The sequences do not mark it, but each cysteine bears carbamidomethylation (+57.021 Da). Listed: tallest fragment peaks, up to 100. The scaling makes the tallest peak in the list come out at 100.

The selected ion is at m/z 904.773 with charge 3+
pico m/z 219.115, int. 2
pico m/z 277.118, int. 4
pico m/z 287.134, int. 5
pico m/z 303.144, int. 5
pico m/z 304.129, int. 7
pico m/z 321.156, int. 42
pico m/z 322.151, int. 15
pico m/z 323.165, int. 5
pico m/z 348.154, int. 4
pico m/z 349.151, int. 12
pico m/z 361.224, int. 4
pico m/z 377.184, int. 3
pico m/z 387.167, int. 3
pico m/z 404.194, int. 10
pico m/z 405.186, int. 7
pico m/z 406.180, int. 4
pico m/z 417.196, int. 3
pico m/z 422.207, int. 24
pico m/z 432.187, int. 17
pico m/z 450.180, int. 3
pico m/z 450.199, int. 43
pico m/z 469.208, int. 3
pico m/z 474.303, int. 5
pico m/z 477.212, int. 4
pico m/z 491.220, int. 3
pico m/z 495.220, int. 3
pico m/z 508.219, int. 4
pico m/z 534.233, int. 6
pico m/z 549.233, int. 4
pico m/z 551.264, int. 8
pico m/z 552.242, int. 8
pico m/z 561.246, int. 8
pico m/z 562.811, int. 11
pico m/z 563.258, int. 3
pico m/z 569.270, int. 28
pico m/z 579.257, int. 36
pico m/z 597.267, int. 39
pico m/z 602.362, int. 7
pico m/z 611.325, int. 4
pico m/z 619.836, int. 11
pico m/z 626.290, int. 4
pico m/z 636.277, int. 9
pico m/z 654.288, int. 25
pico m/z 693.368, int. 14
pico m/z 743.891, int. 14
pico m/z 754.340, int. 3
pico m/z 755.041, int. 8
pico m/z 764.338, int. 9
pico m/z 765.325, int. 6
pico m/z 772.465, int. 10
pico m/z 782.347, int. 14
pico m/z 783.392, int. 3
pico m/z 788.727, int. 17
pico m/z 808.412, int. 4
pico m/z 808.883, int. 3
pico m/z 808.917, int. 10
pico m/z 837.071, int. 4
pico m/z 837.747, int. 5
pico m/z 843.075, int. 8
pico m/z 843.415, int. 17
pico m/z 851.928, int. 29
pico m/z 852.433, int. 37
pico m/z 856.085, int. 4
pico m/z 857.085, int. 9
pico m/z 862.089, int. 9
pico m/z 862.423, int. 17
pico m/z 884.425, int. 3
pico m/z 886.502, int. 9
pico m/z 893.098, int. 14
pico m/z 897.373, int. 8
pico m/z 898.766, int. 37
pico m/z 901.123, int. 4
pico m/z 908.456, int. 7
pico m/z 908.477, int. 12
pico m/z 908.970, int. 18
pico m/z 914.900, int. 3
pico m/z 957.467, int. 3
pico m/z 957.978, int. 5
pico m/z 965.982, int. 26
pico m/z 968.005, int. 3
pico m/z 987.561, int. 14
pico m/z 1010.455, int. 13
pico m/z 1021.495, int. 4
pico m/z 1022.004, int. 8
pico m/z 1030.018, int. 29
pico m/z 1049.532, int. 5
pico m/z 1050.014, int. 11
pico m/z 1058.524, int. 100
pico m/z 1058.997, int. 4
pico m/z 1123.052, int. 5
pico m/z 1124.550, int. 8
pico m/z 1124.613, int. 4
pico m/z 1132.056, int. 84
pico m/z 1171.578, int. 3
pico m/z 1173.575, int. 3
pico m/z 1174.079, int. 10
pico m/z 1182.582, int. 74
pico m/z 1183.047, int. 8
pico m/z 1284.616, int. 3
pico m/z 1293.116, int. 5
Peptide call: GAGYTFGQDISETFNHTNGLQLVSR
How sure: 0.50
Other contenders: GAGYTFGQDISETFNHTNGIQLVSR - 0.50
The I/L forms fit the peaks equally well.
Peaks accounted for (first sequence):
mz,ion
361.22,y3+
474.30,y4+
602.36,y5+
772.47,y7+
886.50,y8+
987.56,y9+
1124.61,y10+
562.81,y10++
619.84,y11++
693.37,y12++
743.89,y13++
808.41,y14++
851.93,y15++
908.48,y16++
965.98,y17++
1030.02,y18++
1058.52,y19++
1132.06,y20++
1182.58,y21++
843.08,y22+++
862.09,y23+++
349.15,b4+
450.20,b5+
597.27,b6+
654.29,b7+
782.35,b8+
897.37,b9+
1010.46,b10+
611.33,y11-NH3++
843.42,y15-NH3++
957.47,y17-NH3++
1021.50,y18-NH3++
1049.53,y19-H2O++
1050.01,y19-NH3++
1123.05,y20-H2O++
1173.58,y21-H2O++
1174.08,y21-NH3++
432.19,b5-H2O+
579.26,b6-H2O+
636.28,b7-H2O+
764.34,b8-H2O+
765.33,b8-NH3+
321.16,a4+
569.27,a6+
626.29,a7+
898.77,precursor-H2O+++
469.21,GYTF internal
852.43,y15++ isotope
862.42,y23+++ isotope
1022.00,y18-NH3++ isotope

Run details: The analysed material came from Adineta vaga. Soluble protein extraction by Dounce lysis, dialysis, FASP tryptic digestion, nanoUHPLC (C18 25 cm) on timsTOF Pro (Bruker) nanoLC-MS/MS. The sample: material: whole animal soluble protein extract. The digest was prepared with trypsin. Acquired on timsTOF Pro.